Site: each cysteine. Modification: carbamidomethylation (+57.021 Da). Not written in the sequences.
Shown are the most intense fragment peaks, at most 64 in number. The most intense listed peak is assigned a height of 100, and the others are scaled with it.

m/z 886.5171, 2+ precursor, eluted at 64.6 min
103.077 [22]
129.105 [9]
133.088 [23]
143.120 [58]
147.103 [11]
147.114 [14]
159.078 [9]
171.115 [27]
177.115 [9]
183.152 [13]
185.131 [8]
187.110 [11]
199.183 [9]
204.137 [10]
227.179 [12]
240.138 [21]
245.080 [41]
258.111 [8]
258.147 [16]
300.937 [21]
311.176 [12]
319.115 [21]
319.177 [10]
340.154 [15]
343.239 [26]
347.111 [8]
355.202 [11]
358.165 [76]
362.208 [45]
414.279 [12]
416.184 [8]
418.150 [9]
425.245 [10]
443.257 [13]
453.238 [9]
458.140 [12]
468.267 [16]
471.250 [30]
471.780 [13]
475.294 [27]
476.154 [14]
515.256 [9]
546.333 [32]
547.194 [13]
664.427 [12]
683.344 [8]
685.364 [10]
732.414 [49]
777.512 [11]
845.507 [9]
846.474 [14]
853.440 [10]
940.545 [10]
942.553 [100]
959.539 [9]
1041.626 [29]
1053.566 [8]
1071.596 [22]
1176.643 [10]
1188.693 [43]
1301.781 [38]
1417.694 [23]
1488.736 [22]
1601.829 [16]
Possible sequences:
1) EDLILFTYLHLAPVK (near certain, 99%)
Modified residues: none | Matched intensity: 30% | Bond coverage: 10 of 14 | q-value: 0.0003 | Protein's organism: Carnobacterium divergens | Measured neutral mass: 1771.020 Da | Order not fixed by the main ion series: E1-D2, T7-Y8, H10-L11, P13-V14
Marked peaks:
103.077 [22] <unknown>
129.105 [9] <y(1)-H2O>
133.088 [23] <unknown>
143.120 [58] <unknown>
147.103 [11] <unknown>
147.114 [14] <y(1)>
159.078 [9] <unknown>
171.115 [27] <unknown>
177.115 [9] <unknown>
183.152 [13] <unknown>
185.131 [8] <unknown>
187.110 [11] <unknown>
199.183 [9] <unknown>
204.137 [10] <unknown>
227.179 [12] <unknown>
240.138 [21] <unknown>
245.080 [41] <b(2)>
258.111 [8] <unknown>
258.147 [16] <unknown>
300.937 [21] <unknown>
311.176 [12] <unknown>
319.115 [21] <unknown>
319.177 [10] <unknown>
340.154 [15] <b(3)-H2O>
343.239 [26] <y(3)>
347.111 [8] <unknown>
355.202 [11] <unknown>
358.165 [76] <b(3)>
362.208 [45] <unknown>
414.279 [12] <y(4)>
416.184 [8] <unknown>
418.150 [9] <unknown>
425.245 [10] <unknown>
443.257 [13] <a(4)>
453.238 [9] <b(4)-H2O>
458.140 [12] <unknown>
468.267 [16] <unknown>
471.250 [30] <b(4)>
471.780 [13] <unknown>
475.294 [27] <unknown>
476.154 [14] <unknown>
515.256 [9] <unknown>
546.333 [32] <unknown>
547.194 [13] <unknown>
664.427 [12] <y(6)>
683.344 [8] <unknown>
685.364 [10] <unknown>
732.414 [49] <unknown>
777.512 [11] <y(7)>
845.507 [9] <unknown>
846.474 [14] <unknown>
853.440 [10] <unknown>
940.545 [10] <unknown>
942.553 [100] <unknown>
959.539 [9] <unknown>
1041.626 [29] <y(9)>
1053.566 [8] <unknown>
1071.596 [22] <unknown>
1176.643 [10] <unknown>
1188.693 [43] <y(10)>
1301.781 [38] <y(11)>
1417.694 [23] <unknown>
1488.736 [22] <unknown>
1601.829 [16] <unknown>

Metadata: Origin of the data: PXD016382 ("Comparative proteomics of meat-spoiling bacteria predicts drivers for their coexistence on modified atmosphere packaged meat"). Sample details: material: bacterial cells; medium: meat simulation medium; time: exponential growth phase. The protease used was trypsin. Acquisition details: instrument Q Exactive HF-X, fragmentation HCD.